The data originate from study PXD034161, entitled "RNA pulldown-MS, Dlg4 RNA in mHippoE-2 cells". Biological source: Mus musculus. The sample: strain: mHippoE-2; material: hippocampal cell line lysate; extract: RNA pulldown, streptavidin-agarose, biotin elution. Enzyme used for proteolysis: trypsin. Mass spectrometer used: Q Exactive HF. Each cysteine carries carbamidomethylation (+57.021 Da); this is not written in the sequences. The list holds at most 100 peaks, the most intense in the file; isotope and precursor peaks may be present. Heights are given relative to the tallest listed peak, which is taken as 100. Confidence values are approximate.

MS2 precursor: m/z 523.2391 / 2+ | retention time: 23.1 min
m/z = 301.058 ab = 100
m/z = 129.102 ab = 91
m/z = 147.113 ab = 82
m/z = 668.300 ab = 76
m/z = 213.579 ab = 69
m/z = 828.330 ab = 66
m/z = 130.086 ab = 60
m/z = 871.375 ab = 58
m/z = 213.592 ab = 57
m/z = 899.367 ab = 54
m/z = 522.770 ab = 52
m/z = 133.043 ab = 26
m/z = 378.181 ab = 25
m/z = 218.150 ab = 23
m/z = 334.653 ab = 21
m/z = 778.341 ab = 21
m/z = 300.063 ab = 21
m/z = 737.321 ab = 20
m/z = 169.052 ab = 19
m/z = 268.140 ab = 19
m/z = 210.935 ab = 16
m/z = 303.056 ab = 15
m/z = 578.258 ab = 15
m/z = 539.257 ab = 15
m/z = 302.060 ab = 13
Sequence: (pyro)-QRAEAECAK - firm, 99%
Mods: cyclisation to pyroglutamate on the N-terminus
Chemical formula: C41H68N14O16S
Precursor error: -2.1 ppm
Backbone bonds with an ion: 6 of 8
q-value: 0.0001
Organism: Mus musculus
Precursor neutral mass: 1044.464 Da
Fragment ions:
y1-H2O 129.102
y1 147.113
b6 668.300
b7 828.330
y1-NH3 130.086
a8 871.375
b8 899.367
imm(C(cam)) 133.043
y3 378.181
y2 218.150
b6(2+) 334.653
y7 778.341
b2 268.140
y5 578.258
b5 539.257